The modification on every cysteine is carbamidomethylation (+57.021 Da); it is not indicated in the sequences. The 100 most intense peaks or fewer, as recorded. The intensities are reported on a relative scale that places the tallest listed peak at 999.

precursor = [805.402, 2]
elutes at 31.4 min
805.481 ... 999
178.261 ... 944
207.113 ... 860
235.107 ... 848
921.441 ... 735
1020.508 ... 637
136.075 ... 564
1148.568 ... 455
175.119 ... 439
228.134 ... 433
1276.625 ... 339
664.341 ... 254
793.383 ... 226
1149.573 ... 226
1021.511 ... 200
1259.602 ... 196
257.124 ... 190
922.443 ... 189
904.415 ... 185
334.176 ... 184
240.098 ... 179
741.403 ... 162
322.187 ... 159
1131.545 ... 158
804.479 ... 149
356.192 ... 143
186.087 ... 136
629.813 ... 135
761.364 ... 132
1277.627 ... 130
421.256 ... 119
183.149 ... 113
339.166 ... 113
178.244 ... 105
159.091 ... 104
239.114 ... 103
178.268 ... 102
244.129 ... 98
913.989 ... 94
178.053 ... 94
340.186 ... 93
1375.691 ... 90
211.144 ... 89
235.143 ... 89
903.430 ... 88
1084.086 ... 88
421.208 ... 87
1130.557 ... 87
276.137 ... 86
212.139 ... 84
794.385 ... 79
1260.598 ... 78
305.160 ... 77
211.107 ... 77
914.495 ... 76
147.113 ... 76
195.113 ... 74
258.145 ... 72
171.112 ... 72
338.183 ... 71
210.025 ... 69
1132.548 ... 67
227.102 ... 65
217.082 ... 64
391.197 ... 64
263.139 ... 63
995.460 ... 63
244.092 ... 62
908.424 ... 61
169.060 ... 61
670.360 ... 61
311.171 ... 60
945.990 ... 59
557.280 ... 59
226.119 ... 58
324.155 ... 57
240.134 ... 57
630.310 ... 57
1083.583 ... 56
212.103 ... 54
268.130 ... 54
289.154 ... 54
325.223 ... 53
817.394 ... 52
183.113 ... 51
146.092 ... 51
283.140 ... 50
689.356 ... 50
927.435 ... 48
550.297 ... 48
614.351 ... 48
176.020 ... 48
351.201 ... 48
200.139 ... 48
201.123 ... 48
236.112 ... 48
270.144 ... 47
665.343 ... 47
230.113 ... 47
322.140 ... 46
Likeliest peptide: AYVQQVQENEVFR (very high)
Modified residues: none; Calculated monoisotopic mass: 1608.7896 Da; Share of listed intensity explained: 60%; Measured neutral mass: 1608.789 Da; Stretches of unproven order: A1-Y2
Peak labels:
* 175.119 = y_1
* 322.187 = y_2
* 421.256 = y_3
* 550.297 = y_4
* 664.341 = y_5
* 793.383 = y_6
* 921.441 = y_7
* 1020.508 = y_8
* 1148.568 = y_9
* 1276.625 = y_10
* 1375.691 = y_11
* 235.107 = b_2
* 334.176 = b_3
* 689.356 = b_6
* 305.160 = y_2-NH3
* 903.430 = y_7-H2O
* 904.415 = y_7-NH3
* 1130.557 = y_9-H2O
* 1131.545 = y_9-NH3
* 1259.602 = y_10-NH3
* 629.813 = y_10-H2O++
* 761.364 = y_12-NH3++
* 207.113 = a_2
* 200.139 = internal VQ-CO
* 228.134 = internal VQ
* 235.143 = internal YV-CO
* 244.092 = internal EN
* 257.124 = internal QQ
* 263.139 = internal YV
* 356.192 = internal VQQ
* 391.197 = internal YVQ
* 136.075 = Imm-Y
* 236.112 = b_2 M+1
* 630.310 = y_10-H2O++ M+1
* 665.343 = y_5 M+1
* 794.385 = y_6 M+1
* 922.443 = y_7 M+1
* 1021.511 = y_8 M+1
* 1132.548 = y_9-NH3 M+1
* 1149.573 = y_9 M+1
* 1260.598 = y_10-NH3 M+1
* 1277.627 = y_10 M+1

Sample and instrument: The peptides result from digestion with trypsin. MS instrument: Orbitrap Fusion Lumos | fragmentation: HCD.